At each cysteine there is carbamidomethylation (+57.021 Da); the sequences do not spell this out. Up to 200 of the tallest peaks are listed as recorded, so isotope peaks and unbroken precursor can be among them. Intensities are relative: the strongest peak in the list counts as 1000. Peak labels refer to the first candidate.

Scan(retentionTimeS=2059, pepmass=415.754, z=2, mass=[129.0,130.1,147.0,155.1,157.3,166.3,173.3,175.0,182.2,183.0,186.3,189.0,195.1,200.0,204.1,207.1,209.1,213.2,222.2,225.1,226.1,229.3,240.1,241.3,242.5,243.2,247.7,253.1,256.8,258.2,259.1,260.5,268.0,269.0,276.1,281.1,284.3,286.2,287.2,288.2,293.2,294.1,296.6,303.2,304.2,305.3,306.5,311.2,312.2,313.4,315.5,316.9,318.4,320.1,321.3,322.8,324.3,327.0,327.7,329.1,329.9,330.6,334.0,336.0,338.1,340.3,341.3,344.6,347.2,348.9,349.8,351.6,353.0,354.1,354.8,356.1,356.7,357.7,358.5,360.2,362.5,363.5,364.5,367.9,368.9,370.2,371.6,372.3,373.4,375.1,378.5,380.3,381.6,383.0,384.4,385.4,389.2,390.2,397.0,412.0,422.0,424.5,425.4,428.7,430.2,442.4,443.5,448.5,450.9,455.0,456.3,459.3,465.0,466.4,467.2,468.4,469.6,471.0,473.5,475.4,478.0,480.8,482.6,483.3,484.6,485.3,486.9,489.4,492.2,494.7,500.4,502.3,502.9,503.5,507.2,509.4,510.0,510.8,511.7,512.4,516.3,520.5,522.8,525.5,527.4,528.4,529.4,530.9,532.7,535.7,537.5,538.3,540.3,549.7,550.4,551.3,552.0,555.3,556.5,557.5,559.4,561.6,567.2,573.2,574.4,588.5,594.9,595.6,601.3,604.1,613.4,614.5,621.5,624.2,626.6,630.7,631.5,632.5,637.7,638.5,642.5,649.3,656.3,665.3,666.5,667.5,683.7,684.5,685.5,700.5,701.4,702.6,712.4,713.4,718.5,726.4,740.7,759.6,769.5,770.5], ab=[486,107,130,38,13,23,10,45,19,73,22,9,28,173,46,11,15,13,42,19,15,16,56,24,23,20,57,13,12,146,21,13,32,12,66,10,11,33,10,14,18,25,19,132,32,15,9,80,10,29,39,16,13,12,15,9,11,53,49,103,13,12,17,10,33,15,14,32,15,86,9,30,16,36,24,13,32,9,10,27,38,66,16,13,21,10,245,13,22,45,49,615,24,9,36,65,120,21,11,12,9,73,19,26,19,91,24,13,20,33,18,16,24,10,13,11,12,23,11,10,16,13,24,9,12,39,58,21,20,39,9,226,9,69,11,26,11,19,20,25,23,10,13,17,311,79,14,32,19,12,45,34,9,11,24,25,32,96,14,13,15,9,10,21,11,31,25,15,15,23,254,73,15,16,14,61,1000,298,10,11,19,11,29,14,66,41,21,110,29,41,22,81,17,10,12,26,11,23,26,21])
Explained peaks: y5 at 631.5 | y6++ at 380.3 | y1-H2O at 129.0 | y5 iso1 at 632.5 | y5-H2O at 613.4 | y4 at 502.3 | b2 at 200.0 | y2-H2O at 258.2 | y1 at 147.0 | y3 at 389.2 | b6 at 684.5 | b3 at 329.1 | b5 at 555.3 | b4 at 442.4 | b3-H2O at 311.2 | b2-NH3 at 183.0 | y5-H2O iso1 at 614.5 | y2 at 276.1 | b6 iso1 at 685.5 | b4 iso1 at 443.5 | y3 iso1 at 390.2
Top candidate: AKELIEK [near certain, 99%]
Share of listed intensity explained: 47% | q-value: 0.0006 | Measured neutral mass: 829.493 Da

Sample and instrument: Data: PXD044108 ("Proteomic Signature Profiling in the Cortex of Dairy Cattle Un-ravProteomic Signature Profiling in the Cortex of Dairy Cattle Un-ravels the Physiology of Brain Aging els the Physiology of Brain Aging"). The biological material was derived from Bos taurus. Recorded for this sample: material: brain cortex; health: healthy; treatment: adult (7-12 years). Digestion protease: trypsin. The instrument was LTQ Orbitrap, and the fragmentation method was CID. Fragments were measured at unit resolution, so match them within 0.5 m/z.